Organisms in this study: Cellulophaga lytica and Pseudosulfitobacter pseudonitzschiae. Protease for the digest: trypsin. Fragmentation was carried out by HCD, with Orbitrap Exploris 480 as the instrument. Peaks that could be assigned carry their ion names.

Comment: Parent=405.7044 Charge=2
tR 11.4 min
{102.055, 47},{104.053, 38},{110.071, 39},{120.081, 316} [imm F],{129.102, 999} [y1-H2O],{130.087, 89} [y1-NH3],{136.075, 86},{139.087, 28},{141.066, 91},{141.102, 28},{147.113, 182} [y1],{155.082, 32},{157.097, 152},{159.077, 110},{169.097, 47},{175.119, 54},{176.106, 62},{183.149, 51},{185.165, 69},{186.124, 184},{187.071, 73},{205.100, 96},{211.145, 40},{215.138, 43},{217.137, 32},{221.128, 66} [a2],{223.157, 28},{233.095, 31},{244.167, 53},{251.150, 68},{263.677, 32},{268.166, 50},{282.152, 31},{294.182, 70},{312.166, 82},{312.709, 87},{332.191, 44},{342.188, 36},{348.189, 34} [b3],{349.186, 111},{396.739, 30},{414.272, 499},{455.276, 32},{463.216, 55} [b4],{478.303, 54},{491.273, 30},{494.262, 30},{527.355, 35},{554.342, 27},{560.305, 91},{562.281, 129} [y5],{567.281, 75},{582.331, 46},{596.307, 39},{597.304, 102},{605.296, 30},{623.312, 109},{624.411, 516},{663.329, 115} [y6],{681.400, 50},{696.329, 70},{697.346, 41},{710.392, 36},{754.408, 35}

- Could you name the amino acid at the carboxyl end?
  K, lysine.

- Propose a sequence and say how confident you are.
  FTVDNSK
Assignment confidence: 99%